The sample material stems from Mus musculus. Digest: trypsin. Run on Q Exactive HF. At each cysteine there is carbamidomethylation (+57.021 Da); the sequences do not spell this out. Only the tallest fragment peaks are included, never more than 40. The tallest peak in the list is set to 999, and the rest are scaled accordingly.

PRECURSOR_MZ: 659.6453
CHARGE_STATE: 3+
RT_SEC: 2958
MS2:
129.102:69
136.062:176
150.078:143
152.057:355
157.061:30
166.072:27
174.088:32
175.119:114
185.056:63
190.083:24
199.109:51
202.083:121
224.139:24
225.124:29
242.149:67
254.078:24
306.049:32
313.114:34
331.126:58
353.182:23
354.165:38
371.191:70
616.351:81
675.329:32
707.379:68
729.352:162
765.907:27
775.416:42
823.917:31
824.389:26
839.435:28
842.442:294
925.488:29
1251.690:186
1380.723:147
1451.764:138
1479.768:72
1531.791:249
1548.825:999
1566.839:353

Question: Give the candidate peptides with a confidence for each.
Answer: {"NSEPAEGLRT[Phospho]PEGQQKR": "firm"}

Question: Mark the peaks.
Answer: y14-H3PO4 (1548.825), y7 (842.442), y11-H3PO4 (1251.690), y12-H3PO4 (1380.723), y13-H3PO4 (1451.764), b2 (202.083), y1 (175.119), y5 (616.351), int(AEGL) (371.191), b2-NH3 (185.056), b3 (331.126), b3-H2O (313.114), y11^2+ (675.329), a2 (174.088), y14^2+ (823.917), y8-H3PO4 (925.488), y15-H3PO4^2+ (839.435)

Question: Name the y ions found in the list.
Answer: y1, y5, y7, y11 and y14.

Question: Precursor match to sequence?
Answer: The theoretical m/z is 659.6444, which gives an error of +1.4 ppm.

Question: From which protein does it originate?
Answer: Death domain-associated protein 6 (Daxx, O35613), residues 514 to 530.

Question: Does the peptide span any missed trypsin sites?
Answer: 2 missed: after R9 and K16.